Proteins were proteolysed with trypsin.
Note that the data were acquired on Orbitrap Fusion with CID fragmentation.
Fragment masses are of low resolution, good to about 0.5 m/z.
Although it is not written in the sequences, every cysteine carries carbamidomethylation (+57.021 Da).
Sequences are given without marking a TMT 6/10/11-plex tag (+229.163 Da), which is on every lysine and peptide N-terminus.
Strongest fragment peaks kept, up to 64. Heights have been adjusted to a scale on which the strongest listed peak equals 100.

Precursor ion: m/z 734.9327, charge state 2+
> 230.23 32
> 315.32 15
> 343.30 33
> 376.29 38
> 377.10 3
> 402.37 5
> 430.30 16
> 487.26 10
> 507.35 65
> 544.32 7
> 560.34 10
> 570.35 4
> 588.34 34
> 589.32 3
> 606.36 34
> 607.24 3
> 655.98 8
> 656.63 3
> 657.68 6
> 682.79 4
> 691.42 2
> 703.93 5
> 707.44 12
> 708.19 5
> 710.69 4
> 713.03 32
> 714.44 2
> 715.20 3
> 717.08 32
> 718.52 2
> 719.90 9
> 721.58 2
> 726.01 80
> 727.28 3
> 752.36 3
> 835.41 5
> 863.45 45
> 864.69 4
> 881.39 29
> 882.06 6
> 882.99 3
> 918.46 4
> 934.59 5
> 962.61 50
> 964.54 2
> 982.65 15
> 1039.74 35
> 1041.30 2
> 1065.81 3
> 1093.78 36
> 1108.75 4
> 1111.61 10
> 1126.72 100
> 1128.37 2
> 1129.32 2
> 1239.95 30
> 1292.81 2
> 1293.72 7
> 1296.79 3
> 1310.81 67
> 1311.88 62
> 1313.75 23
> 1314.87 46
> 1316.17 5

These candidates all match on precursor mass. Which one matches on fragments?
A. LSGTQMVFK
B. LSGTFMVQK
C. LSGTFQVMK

Choice C (LSGTFQVMK).

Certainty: 99%
Fragment matches: 376.29 = y1 +K | 507.35 = y2 +M | 606.36 = y3 +V | 881.39 = y5 +FQ | 982.65 = y6 +T | 1039.74 = y7 +G | 1126.72 = y8 +S | 343.30 = b1 +L | 430.30 = b2 +S | 487.26 = b3 +G | 588.34 = b4 +T | 863.45 = b6 +FQ | 962.61 = b7 +V | 1093.78 = b8 +M | 964.54 = y6-H2O | 1108.75 = y8-H2O | 570.35 = b4-H2O | 315.32 = a1 | 402.37 = a2 | 560.34 = a4 | 707.44 = a5 | 934.59 = a7 | 726.01 = precursor-H2O^2+ | 377.10 = y1 isotope | 607.24 = y3 isotope